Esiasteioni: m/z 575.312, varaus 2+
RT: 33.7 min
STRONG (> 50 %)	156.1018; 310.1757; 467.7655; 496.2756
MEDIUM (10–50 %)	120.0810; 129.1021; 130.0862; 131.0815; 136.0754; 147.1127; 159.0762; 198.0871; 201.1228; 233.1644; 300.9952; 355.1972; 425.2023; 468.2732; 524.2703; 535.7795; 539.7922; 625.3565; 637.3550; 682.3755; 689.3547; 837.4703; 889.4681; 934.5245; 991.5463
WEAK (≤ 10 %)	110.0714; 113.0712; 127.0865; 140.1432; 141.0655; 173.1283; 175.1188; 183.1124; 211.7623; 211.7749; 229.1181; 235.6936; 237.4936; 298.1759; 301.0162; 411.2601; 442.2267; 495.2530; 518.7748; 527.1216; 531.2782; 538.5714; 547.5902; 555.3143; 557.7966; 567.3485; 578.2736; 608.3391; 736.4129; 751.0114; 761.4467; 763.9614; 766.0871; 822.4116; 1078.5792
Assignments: 147.1127 is y1 +K, 310.1757 is y2 +Y, 425.2023 is y3 +D, 524.2703 is y4 +V, 637.3550 is y5 +L, 837.4703 is y6 +K(+72.02), 934.5245 is y7 +P, 467.7655 is y7^2, 991.5463 is y8 +G, 496.2756 is y8^2, 1078.5792 is y9 +S, 539.7922 is y9^2, 159.0762 is b2 +AS, 129.1021 is y1-H2O, 130.0862 is y1-NH3, 531.2782 is y9-NH3^2, 141.0655 is b2-H2O, 198.0871 is b3-H2O, 495.2530 is b5-H2O, 608.3391 is b6-H2O, 131.0815 is a2, 298.1759 is int PK(+72.02), 355.1972 is int GPK(+72.02), 411.2601 is int PK(+72.02)L, 442.2267 is int SGPK(+72.02), 625.3565 is int PK(+72.02)LVD, 136.0754 is immonium Y
Proposed peptide: ASGPK(+72.02)LVDYK - probable
Molecular formula: C52H84N12O17 | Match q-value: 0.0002 | Protein match: Serine hydroxymethyltransferase (LOC113211977, A0A6J1T3Y4) | Precursor neutral mass: 1148.609 Da | Residues whose order the peaks leave open: none

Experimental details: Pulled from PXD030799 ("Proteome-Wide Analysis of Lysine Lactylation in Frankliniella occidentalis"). Species of origin: Frankliniella sp. BIOUG14947-G11. The sample: material: whole insect; extract: anti-lactyllysine immunoaffinity enrichment. Digested with trypsin. The spectra come from Q Exactive HF, and fragmentation was by HCD.